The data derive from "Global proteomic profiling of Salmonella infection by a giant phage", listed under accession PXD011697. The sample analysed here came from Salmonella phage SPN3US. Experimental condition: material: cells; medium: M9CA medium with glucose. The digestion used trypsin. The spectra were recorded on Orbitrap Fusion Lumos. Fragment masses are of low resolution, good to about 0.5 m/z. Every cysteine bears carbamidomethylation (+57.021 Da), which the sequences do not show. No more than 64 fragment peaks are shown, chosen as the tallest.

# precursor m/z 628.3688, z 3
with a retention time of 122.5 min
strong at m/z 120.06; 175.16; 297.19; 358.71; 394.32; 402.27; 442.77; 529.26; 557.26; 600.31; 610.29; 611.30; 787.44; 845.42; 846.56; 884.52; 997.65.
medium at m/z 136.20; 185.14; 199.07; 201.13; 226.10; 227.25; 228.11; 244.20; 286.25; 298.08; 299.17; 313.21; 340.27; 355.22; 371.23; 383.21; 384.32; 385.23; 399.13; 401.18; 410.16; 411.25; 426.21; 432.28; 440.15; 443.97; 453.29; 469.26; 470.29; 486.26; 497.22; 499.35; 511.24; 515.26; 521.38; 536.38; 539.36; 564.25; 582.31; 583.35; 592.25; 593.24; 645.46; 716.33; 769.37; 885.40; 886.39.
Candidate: M[Oxidation]TSLPVAAVLPELLTALK
How sure: probable
Monoisotopic mass: 1882.0849 Da | Mass error: -0.2 ppm | Intensity explained: 31% | Cleavages seen: 4 of 17 | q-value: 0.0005 | Stretches of unproven order: M1-A7, A8-V9, P11-L14, T15-K18
Ion assignments: 432.28 y(4) | 884.52 y(8) | 442.77 y(8)++ | 997.65 y(9) | 499.35 y(9)++ | 716.33 b(7) | 358.71 b(7)++ | 313.21 y(3)-H2O | 769.37 b(8)-H2O | 120.06 a(1) | 394.32 y(7)++ or b(8)++ | 787.44 y(7) or b(8) | 885.40 y(8) iso1